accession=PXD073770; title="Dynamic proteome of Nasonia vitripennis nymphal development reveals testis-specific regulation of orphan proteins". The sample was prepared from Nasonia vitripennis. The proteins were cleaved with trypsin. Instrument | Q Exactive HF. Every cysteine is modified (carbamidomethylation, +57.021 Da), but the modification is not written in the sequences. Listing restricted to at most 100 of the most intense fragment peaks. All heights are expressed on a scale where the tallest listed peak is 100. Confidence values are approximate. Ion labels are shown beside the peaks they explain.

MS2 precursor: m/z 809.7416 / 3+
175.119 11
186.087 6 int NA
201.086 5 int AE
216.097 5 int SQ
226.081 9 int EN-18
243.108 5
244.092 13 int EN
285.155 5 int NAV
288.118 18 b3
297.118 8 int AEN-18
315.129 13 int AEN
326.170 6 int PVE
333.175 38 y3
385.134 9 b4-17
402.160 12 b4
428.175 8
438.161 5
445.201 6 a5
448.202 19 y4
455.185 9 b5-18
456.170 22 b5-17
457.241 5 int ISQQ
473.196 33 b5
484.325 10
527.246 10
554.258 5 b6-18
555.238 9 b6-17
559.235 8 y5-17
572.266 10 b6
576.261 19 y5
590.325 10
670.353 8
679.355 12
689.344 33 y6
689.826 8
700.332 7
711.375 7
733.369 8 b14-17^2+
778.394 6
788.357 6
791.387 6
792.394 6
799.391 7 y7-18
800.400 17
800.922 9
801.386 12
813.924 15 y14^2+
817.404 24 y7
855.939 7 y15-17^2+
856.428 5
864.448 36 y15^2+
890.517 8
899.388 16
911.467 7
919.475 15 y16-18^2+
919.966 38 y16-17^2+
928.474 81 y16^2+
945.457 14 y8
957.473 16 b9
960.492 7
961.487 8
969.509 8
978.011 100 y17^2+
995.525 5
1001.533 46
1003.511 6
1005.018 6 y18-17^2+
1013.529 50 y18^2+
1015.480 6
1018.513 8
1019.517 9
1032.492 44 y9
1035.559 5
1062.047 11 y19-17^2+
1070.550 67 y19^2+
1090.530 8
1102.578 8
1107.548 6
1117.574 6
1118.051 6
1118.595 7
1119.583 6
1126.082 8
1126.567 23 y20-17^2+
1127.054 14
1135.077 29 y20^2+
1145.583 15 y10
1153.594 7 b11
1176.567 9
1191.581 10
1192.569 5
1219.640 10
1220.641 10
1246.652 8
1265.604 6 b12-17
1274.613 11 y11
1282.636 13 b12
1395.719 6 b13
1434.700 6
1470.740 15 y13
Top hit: SAENAVQTRPVEISQQLQDGEK
Confidence: 99%
Mods: none | Molecular formula: C100H167N31O39 | Explained intensity: 70% | Backbone bonds with an ion: 17 of 21 | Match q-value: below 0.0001 | Measured neutral mass: 2426.203 Da | Order not fixed by the main ion series: S1-A2, P10-V11, G20-K22